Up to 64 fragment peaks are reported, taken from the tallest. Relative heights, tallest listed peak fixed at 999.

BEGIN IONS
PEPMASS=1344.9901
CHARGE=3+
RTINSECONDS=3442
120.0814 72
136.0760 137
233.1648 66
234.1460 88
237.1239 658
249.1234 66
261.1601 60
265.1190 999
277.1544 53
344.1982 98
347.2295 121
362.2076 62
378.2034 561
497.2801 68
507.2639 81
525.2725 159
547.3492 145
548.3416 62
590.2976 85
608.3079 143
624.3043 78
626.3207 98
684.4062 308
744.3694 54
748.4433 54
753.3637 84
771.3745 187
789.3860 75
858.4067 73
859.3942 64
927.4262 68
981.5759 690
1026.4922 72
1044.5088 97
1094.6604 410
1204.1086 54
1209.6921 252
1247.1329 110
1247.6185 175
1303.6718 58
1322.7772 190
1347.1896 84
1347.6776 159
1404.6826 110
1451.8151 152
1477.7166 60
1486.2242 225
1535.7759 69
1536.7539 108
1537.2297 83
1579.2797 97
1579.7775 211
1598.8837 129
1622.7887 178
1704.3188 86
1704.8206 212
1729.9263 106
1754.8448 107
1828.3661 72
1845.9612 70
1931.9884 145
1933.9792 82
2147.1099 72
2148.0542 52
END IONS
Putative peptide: TYLFTYSSVYDSISMETLSDMFELDLPTVHSIISK (firm, 99%)
Molecular formula: C183H278N38O60S2; Error: +4.3 ppm; Share of listed intensity explained: 84%; Cleavages seen: 23 of 34; Measured neutral mass: 4031.948 Da; Residues the ladder does not order: T1-Y2, S8-V9, S14-L18, S19-D20, P27-V29, S31-I32, S34-K35
Ions assigned:
  265.12 b2+
  981.58 y9+
  237.12 a2+
  378.20 b3+
  1094.66 y10+
  684.41 y6+
  1209.69 y11+
  1486.22 y26++
  1704.82 y30++ M+1
  1579.78 y28++ M+1
  1322.78 y12+
  771.37 b6-H2O+
  1622.79 y29++
  525.27 b4+
  1451.82 y13+
  547.35 y5+
  1931.99 y17+
  608.31 b5-H2O+
  136.08 imm Y
  1598.88 y14+
  347.23 y3+
  1404.68 y25++
  1247.13 y22++
  1754.84 y31++
  1729.93 y15+
  344.20 internal-LFT-H2O
  626.32 b5+
  1044.51 b9-H2O+
  1579.28 y28++
  234.15 y2+
  1704.32 y30++
  1347.19 y24++
  507.26 b4-H2O+
  789.39 b6+
  858.41 b7-H2O+
  1828.37 y32++
  120.08 imm F
  497.28 a4+
  249.12 internal-FT
  233.16 internal-LF-CO
  362.21 internal-LFT
  1477.72 y26-NH3++
  261.16 internal-LF
  1303.67 y23++
  277.15 internal-YL

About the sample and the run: Material from Homo sapiens was analysed. The protease used was trypsin. Ions fragmented via HCD.